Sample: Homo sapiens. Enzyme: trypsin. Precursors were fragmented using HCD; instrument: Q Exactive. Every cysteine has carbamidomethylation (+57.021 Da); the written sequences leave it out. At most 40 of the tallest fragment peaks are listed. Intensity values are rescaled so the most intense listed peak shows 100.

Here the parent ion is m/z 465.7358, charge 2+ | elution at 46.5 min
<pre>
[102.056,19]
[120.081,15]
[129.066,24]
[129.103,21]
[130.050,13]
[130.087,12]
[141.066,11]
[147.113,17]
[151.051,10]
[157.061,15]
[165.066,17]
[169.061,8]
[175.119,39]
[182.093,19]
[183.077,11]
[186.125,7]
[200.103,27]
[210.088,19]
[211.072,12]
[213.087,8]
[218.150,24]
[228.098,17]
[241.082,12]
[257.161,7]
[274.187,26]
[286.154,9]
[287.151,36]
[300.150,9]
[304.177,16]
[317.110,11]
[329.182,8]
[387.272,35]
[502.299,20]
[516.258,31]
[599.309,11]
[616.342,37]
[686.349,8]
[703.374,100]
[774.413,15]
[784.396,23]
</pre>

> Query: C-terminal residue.
Arginine, written R.

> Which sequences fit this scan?
1) [Acetyl]-NASNDIVR: probable

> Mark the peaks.
a1 (129.066) | b1 (157.061) | y1 (175.119) | a2 (200.103) | b2-H2O (210.088) | b2-NH3 (211.072) | b2 (228.098) | y2-NH3 (257.161) | y2 (274.187) | int SND (317.110) | y3 (387.272) | y4 (502.299) | y5 (616.342) | y6-NH3 (686.349) | y6 (703.374) | y7 (774.413)

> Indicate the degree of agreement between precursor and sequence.
Calculation gives m/z 465.7356, hence an error of +0.4 ppm.

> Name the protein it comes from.
26S proteasome non-ATPase regulatory subunit 1 (PSMD1, Q99460), residues 467 to 474.